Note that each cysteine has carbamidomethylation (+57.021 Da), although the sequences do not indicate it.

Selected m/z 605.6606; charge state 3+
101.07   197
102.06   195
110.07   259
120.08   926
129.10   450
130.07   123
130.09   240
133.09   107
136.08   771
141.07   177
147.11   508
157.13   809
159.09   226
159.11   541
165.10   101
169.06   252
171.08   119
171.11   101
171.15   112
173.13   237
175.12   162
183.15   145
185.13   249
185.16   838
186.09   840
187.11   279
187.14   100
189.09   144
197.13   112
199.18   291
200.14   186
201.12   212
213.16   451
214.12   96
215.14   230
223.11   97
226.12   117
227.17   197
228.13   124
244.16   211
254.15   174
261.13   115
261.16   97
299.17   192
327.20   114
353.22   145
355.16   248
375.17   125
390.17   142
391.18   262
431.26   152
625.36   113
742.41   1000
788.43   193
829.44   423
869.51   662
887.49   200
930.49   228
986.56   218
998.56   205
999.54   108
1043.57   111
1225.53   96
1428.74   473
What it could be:
1) ANIVNLM[+15.9949]LTSPEQIQK (confidence 99%)
Precursor error: -0.4 ppm
Share of listed intensity explained: 30%
Bonds covered: 8 of 15
Peak labels:
m/z 101.07: imm. Q
m/z 102.06: imm. E
m/z 129.10: y1-H2O
m/z 130.09: y1-NH3
m/z 147.11: y1
m/z 169.06: b2-NH3
m/z 186.09: b2
m/z 299.17: b3
m/z 327.20: int(NIV)
m/z 355.16: int(PEQ)
m/z 375.17: int(NLM[+15.9949])
m/z 625.36: b6
m/z 742.41: y6
m/z 829.44: y7
m/z 930.49: y8
m/z 1043.57: y9

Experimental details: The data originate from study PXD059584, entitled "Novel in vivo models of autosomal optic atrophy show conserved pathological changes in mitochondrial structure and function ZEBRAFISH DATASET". Organism(s): Danio rerio. Protein digestion was performed with trypsin. Mass spectrometer: Q Exactive. Charge deconvolution was applied to those fragments whose charge was readable.